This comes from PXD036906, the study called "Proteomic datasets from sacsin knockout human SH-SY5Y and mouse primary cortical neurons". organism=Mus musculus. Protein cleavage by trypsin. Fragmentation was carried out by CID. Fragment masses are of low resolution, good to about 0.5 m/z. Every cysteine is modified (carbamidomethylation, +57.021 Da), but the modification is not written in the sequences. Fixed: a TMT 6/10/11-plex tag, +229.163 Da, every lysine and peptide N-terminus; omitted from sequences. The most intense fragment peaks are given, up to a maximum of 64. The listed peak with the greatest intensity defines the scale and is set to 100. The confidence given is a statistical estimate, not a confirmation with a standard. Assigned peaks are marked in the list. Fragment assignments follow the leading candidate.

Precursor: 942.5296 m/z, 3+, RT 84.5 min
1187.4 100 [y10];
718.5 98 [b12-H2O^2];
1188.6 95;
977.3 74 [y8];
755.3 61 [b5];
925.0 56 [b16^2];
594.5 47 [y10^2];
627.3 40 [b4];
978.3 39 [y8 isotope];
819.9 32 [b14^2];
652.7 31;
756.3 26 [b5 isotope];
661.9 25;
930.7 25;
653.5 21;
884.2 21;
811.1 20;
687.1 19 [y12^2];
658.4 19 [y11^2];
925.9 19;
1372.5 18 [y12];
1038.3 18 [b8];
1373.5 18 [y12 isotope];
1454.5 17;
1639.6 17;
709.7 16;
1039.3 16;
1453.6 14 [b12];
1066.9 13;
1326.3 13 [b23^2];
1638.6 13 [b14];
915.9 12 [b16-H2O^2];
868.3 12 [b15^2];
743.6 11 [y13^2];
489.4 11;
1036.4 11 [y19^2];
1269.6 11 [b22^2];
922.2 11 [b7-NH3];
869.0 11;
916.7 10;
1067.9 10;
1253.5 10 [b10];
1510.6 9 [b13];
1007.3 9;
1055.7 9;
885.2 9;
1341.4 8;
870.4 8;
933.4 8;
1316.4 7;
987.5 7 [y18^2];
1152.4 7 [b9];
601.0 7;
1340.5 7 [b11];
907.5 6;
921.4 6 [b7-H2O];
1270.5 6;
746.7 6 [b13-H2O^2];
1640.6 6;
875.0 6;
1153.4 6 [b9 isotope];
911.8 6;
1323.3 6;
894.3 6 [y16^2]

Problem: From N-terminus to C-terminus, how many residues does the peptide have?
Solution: It has 24 residues.

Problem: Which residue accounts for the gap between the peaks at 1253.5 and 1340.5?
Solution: Taking the difference yields 87.0, in agreement with serine (S), residue mass 87.0.

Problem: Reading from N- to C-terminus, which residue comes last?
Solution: Arginine, symbol R.

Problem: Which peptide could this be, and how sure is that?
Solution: GVLQQPSVNTSIGQPLPSTQLYLR - 99%

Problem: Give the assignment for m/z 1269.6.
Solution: m/z 1269.6 is assigned as b22^2, that is, the first 22 residues (GVLQQPSVNTSIGQPLPSTQLY), charge 2+.

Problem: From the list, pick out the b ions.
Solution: b4, b5, b8, b9, b10, b11, b12, b13, b14, b15, b16, b22 and b23.

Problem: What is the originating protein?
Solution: Zinc finger and BTB domain-containing protein 20 (Zbtb20, Q8K0L9), residues 455 to 478.

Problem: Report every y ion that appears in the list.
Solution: y8, y10, y11, y12, y13, y16, y18 and y19.